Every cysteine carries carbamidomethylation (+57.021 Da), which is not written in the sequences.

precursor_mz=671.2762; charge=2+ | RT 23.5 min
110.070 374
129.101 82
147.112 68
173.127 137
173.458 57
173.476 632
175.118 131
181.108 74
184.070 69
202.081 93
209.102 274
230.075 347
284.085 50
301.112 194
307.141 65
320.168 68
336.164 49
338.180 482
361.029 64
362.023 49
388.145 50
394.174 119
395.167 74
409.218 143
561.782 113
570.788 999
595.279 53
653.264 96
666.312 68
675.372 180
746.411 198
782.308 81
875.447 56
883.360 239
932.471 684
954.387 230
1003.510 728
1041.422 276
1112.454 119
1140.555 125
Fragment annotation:
129.101 → y1-H2O+
147.112 → y1+
202.081 → a2+
230.075 → b2+
284.085 → b3-NH3+
301.112 → b3+
307.141 → y2+
388.145 → b4+
394.174 → y3+
653.264 → y5+
782.308 → y6+
883.360 → y7+
954.387 → y8+
1041.422 → y9+
1112.454 → y10+
Ranked matches:
1) NDASATECVSCK (confidence 0.99)
Modifications: only the fixed ones
Formula: C50H84N16O23S2
Theoretical neutral mass: 1340.5337 Da
Explained intensity: 26%
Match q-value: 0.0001
Likely co-fragmented peptide: TVHAGEAGSASVVR/2 at m/z 670.85, with y1+ 175.118, b3+ 338.180, b4+ 409.218, b6+ 595.279, b7+ 666.312, y7+ 675.372, y8+ 746.411, y9+ 875.447, y10+ 932.471, y11+ 1003.510

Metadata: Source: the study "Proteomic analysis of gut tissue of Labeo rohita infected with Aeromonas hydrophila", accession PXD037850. The sample was obtained from Labeo rohita. The proteins had been digested by trypsin. The instrument was Orbitrap Fusion, and the fragmentation method was HCD.